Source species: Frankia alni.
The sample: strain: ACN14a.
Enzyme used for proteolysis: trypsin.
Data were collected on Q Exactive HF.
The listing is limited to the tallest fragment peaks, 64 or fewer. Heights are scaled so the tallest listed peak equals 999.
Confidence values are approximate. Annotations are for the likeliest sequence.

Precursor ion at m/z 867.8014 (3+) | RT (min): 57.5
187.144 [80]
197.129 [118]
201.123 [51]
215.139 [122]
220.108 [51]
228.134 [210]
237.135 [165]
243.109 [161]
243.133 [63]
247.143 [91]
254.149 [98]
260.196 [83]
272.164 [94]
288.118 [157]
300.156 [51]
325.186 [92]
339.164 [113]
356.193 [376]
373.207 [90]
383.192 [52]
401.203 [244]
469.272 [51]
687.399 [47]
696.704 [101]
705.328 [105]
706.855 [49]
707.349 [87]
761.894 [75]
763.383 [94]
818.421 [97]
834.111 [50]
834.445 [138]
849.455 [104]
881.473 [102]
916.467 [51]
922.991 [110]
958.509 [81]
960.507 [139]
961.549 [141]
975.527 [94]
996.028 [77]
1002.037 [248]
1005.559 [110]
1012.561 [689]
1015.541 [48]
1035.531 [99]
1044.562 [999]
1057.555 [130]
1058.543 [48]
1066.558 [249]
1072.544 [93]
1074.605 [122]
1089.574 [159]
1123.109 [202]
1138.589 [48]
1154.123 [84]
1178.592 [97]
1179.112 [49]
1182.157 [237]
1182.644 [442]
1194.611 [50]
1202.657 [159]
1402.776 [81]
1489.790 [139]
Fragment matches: 687.399 is y11²⁺; 881.473 is y15²⁺; 960.507 is y17²⁺ +GT; 996.028 is y18²⁺ +A; 1044.562 is y19²⁺ +P; 215.139 is b2 +LT; 272.164 is b3 +G; 401.203 is b4 +E; 922.991 is y16-H2O²⁺; 1012.561 is y19-CH4SO²⁺; 197.129 is b2-H2O; 254.149 is b3-H2O; 383.192 is b4-H2O; 187.144 is a2; 373.207 is a4; 288.118 is internal TGE; 300.156 is internal GEL
Sequence: LTGELPAGTTATDM[Oxidation]VLVITEQLRR (confidence 0.90)
Theoretical neutral mass: 2600.3844 Da | Precursor mass error: -0.8 ppm | Matched intensity: 37% | Bond coverage: 8 of 23 | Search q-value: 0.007 | From protein: Aconitate hydratase A (acnA, Q0RP21) | Protein positions: 247-270 | Protein's organism: Frankia alni | Measured neutral mass: 2600.382 Da | Residues whose order the peaks leave open: L1-T2, G8-T9, T10-D13, M14-R24